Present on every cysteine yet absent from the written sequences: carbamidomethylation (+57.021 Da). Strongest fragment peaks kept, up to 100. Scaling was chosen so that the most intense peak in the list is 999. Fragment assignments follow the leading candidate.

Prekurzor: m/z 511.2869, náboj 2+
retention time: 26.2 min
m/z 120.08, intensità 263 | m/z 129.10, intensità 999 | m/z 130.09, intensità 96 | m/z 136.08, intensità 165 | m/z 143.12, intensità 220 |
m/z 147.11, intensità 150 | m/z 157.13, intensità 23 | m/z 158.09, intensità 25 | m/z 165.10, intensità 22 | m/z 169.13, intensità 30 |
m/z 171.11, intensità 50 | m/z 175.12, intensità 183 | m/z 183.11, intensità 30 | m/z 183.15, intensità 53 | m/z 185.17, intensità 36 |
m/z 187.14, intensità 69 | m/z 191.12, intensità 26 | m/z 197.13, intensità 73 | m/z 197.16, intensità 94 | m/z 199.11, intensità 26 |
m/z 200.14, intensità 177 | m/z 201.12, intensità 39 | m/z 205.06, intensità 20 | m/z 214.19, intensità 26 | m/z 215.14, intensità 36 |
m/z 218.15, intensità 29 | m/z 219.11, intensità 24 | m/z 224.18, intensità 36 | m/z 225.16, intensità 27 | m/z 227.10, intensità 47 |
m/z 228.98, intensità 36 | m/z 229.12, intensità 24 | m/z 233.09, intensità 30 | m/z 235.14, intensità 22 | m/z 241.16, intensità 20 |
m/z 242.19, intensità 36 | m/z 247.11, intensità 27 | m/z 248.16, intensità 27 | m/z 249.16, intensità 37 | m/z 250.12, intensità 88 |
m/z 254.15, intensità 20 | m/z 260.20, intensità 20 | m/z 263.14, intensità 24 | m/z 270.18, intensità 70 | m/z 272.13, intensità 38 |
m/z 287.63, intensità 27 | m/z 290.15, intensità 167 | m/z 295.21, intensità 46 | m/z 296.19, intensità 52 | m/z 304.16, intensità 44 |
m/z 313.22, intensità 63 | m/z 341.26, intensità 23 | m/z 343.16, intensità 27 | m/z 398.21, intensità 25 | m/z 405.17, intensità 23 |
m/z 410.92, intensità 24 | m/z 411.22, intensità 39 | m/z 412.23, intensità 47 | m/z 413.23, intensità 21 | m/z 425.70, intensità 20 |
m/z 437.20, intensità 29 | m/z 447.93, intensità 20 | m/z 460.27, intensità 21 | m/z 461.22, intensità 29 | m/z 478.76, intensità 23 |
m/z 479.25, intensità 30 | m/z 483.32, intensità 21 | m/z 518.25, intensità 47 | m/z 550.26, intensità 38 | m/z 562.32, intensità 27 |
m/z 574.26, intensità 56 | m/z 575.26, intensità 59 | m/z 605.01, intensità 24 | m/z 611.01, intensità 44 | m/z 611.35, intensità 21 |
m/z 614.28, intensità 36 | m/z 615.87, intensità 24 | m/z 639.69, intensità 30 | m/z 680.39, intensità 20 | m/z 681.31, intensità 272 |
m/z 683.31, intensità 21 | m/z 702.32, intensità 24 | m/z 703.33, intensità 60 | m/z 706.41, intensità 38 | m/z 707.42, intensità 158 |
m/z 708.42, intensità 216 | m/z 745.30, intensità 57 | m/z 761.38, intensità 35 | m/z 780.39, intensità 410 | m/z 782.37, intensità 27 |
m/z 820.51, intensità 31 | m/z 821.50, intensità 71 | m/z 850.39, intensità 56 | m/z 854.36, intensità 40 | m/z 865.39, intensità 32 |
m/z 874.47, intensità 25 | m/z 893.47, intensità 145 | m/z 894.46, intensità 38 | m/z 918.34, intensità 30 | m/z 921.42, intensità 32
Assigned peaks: y1 +R 175.12, y2 +D 290.15, y3 +D 405.17, y4 +I 518.25, y5 +Y 681.31, y6 +V 780.39, y7 +I 893.47, b2 +KI 242.19, b3 +V 341.26, y1-NH3 158.09, y2-H2O 272.13, b2-H2O 224.18, b2-NH3 225.16, a2 214.19, imm Y 136.08
Call: KIVYIDDR, almost certain
Modified residues: none; Theoretical neutral mass: 1020.5604 Da

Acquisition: Sample details: organism: Metallosphaera javensis; material: whole cells; treatment: none (host monoculture). Proteins were cut into peptides with trypsin. Tandem mass spectra were obtained on Orbitrap Exploris 480 by means of HCD fragmentation.